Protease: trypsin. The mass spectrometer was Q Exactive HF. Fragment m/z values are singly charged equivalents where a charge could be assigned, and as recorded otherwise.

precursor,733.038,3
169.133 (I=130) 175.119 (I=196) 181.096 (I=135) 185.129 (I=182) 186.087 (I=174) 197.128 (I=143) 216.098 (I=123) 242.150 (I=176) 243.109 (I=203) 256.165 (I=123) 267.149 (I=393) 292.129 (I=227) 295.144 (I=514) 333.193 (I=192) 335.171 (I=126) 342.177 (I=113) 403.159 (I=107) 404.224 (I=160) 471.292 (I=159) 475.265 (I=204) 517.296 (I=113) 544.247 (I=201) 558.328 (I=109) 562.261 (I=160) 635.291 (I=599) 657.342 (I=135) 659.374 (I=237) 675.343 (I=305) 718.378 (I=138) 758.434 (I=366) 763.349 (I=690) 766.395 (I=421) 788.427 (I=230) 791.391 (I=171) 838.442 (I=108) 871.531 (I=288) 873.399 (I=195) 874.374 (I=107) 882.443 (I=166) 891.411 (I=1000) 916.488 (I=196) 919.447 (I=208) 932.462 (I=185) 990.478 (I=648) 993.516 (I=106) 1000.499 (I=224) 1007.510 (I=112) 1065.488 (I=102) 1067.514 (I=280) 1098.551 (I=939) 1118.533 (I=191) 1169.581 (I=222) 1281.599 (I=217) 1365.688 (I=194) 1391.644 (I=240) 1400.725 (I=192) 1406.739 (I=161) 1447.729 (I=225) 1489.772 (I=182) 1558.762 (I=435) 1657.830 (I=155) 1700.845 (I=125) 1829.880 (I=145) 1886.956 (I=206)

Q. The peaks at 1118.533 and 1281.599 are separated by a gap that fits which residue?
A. For a gap of 163.066, the match is tyrosine (Y), with residue mass 163.063.

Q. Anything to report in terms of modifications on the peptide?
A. Yes; carbamidomethylation on C15.

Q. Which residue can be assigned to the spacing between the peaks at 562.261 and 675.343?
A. Difference 113.082, in line with leucine or isoleucine (L/I) (residue mass 113.084).

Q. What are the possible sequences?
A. SAGFQALIQYQVQQC[Carbamidomethyl]AASAR (confident)

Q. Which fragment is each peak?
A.
175.119 y1
216.098 b3
333.193 y3
404.224 y4
475.265 y5
544.247 b6-H2O
562.261 b6
635.291 y6
657.342 b7-H2O
675.343 b7
763.349 y7
788.427 b8
873.399 y8-H2O
874.374 y8-NH3
891.411 y8
916.488 b9
990.478 y9
1118.533 y10
1281.599 y11
1391.644 y12-H2O

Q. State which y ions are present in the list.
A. y1, y3, y4, y5, y6, y7, y8, y9, y10 and y11.

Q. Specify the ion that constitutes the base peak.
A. The ion at m/z 891.411 is y8, corresponding to the last 8 residues (QQCAASAR), charge 1+.